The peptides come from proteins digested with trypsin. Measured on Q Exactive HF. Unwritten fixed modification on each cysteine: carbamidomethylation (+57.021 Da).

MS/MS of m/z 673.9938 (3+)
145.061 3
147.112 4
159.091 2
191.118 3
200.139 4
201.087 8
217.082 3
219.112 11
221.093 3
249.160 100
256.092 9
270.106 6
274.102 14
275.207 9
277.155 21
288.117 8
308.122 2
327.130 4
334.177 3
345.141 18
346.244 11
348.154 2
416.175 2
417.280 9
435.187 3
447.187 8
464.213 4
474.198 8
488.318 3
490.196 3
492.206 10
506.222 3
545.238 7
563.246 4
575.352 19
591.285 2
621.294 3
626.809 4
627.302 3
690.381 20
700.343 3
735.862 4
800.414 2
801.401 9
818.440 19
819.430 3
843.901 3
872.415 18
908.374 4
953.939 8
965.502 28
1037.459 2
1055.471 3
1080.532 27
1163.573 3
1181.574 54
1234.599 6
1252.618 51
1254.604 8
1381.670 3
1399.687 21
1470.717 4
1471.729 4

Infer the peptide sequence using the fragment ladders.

The precursor sits at m/z 673.9938 with charge 3+, so the neutral mass is 2018.960 Da.

y series read C-terminus first; origin at water plus a proton (19.018):
y1 147.112: +128.094 = K
y2 275.207: +128.095 = K
y3 346.244: +71.037 = A
y4 417.280: +71.036 = A
y5 488.318: +71.038 = A
y6 575.352: +87.034 = S
y7 690.381: +115.029 = D
y8 818.440: +128.059 = Q
y9 965.502: +147.062 = F
y10 1080.532: +115.030 = D
y11 1181.574: +101.042 = T
y12 1252.618: +71.044 = A
y13 1399.687: +147.069 = F
y14 1470.717: +71.030 = A
Gap between the last y ion and the whole peptide (MH+): 549.25 = a gap of unknown composition

b ions read from the N-terminal end; the starting point is a proton (1.007):
b2 277.155: +276.148 = perhaps L/I + Y (order unknown)
b3 334.177: +57.022 = G
b ion 621.294: +287.117 = perhaps T + W (order unknown)
b ion 1055.471: +434.177 = a gap of unknown composition

The complement of y 1470.717 lies 216.08 from b 334.177: perhaps D + T, or E + S (order unknown)

Putting the steps together: (276.148 Da)G(216.08 Da)AFATDFQDSAAAKK. This is not a full sequence.

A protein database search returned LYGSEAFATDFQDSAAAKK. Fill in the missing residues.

276.148 Da is LY, whose residues add up to 276.147.
216.08 Da is SE, whose residues add up to 216.075.
Whole peptide: calculated 2018.959 Da, measured 2018.960.

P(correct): 0.99
Fragment annotation:
* 249.160 = a2
* 1181.574 = y11
* 1252.618 = y12
* 965.502 = y9
* 1080.532 = y10
* 277.155 = b2
* 1399.687 = y13
* 690.381 = y7
* 575.352 = y6
* 818.440 = y8
* 345.141 = internal GSEA
* 872.415 = y17^2
* 274.102 = internal GSE
* 346.244 = y3
* 219.112 = internal AF
* 492.206 = internal TDFQ
* 256.092 = internal GSE-18
* 417.280 = y4
* 275.207 = y2
* 801.401 = y8-17
* 201.087 = internal EA
* 288.117 = internal SEA
* 953.939 = y18^2
* 270.106 = internal SEA-18
* 1234.599 = y12-18
* 1471.729 = y14 M+1
* 1470.717 = y14
* 147.112 = y1
* 735.862 = y14^2
* 626.809 = y12^2
* 200.139 = internal AK
* 700.343 = y13^2
* 191.118 = internal AF-28
* 843.901 = y16^2
* 145.061 = internal GS
* 488.318 = y5
* 1163.573 = y11-18
* 334.177 = b3
* 217.082 = internal SE
* 1055.471 = b10
* 435.187 = internal SEAF
* 1381.670 = y13-18
* 221.093 = internal YG
* 621.294 = b6
* 1037.459 = b10-18
* 348.154 = internal EAF
* 591.285 = y11^2
* 800.414 = y8-18
* 308.122 = internal YGS